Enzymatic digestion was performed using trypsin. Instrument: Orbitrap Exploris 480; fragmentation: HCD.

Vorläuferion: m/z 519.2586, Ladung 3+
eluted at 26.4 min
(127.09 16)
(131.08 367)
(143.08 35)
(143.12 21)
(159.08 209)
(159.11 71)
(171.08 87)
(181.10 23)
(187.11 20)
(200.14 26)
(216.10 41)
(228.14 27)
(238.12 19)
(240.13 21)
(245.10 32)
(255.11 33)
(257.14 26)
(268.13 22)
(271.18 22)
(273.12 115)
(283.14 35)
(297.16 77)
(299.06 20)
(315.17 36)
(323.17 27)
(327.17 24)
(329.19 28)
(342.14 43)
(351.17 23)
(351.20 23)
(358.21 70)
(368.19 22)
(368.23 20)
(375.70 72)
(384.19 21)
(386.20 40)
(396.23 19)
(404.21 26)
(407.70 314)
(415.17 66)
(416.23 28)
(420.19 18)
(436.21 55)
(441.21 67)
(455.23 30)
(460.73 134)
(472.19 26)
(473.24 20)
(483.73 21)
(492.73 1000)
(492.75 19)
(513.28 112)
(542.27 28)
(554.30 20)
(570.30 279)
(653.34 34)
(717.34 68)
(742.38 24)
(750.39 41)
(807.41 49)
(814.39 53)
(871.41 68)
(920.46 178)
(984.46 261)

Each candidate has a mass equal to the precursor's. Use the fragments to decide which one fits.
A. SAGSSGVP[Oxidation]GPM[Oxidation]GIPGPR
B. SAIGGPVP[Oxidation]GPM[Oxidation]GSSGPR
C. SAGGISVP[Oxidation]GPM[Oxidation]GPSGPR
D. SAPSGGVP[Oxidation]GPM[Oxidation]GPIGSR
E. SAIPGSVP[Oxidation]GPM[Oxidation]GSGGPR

Candidate C: SAGGISVP[Oxidation]GPM[Oxidation]GPSGPR. b and y ion matches: 3 for A, 4 for B, 19 for C, 1 for D and 2 for E.

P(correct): 0.90
Annotated peaks: y3 at 329.19, y4 at 416.23, y5 at 513.28, y5^2 at 257.14, y6 at 570.30, y7 at 717.34, y8 at 814.39, y8^2 at 407.70, y9 at 871.41, y9^2 at 436.21, y10 at 984.46, y10^2 at 492.73, y11^2 at 542.27, b2 at 159.08, b3 at 216.10, b4 at 273.12, b5 at 386.20, b6 at 473.24, b9 at 742.38, y7-64 at 653.34, y8-64 at 750.39, y8-64^2 at 375.70, y9-64 at 807.41, y9-64^2 at 404.21, y10-64 at 920.46, y10-64^2 at 460.73, y10-18^2 at 483.73, b4-18 at 255.11, b5-18 at 368.19, b6-18 at 455.23, b7-18 at 554.30, a2 at 131.08, a5 at 358.21, int(P[Oxidation]G-28) at 143.08, int(SV-28) at 159.11, int(P[Oxidation]G) at 171.08, int(SV) at 187.11, int(GGI) at 228.14, int(PM[Oxidation]) at 245.10, int(P[Oxidation]GP) at 268.13, int(GGIS) at 315.17, int(P[Oxidation]GPM[Oxidation]) at 415.17, int(P[Oxidation]GPM[Oxidation]G) at 472.19